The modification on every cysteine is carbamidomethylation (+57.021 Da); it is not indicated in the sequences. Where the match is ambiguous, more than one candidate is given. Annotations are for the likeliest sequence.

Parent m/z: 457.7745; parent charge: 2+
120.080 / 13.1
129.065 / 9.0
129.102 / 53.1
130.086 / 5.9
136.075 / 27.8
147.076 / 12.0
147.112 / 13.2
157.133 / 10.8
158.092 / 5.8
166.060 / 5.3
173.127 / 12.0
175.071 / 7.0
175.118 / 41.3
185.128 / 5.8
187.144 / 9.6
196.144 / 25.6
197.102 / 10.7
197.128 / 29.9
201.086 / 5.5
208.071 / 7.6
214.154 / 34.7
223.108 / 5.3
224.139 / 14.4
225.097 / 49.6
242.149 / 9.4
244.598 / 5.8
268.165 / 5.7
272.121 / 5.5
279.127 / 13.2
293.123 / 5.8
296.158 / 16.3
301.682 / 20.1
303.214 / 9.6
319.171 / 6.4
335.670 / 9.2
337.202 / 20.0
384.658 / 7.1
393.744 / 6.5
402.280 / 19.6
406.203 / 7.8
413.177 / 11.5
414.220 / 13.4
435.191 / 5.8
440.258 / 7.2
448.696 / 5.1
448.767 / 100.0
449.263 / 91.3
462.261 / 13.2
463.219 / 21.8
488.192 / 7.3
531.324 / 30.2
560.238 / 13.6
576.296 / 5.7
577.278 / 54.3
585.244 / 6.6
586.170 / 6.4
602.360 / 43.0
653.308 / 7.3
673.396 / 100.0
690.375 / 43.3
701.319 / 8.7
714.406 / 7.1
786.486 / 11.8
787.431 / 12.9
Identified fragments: y1 +R = 175.118 | y2 +K = 303.214 | y3 +V = 402.280 | y4 +E = 531.324 | y5 +A = 602.360 | y5^2 = 301.682 | y6 +A = 673.396 | y6^2 = 337.202 | y7 +L = 786.486 | y7^2 = 393.744 | b2 +QL = 242.149 | y1-NH3 = 158.092 | b2-H2O = 224.139 | b3-NH3 = 296.158 | a2 = 214.154 | parent-H2O^2 = 448.767 | parent-NH3^2 = 449.263 | int. LA-CO = 157.133 | int. LA = 185.128 | int. AE = 201.086 | int. AAE = 272.121
Peptide: QLAAEVKR 99%
Modifications: none; Intensity explained: 50%; Bonds covered: 7 of 7; From protein: Helicase ATP-binding domain-containing protein (drh-3, Q93413); Position in protein: 913-920; Neutral mass: 913.534 Da; Residues the ladder does not order: none

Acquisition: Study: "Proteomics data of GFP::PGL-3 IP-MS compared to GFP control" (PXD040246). This sample is of Caenorhabditis elegans origin. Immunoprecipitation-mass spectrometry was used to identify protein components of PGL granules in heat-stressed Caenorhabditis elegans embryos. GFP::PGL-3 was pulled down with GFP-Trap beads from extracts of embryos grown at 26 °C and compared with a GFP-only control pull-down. Recorded for this sample: material: embryos; treatment: heat stress (26 °C); extract: GFP-Trap immunoprecipitation. The digesting enzyme was trypsin. Instrument = Orbitrap Exploris 480; fragmentation = HCD.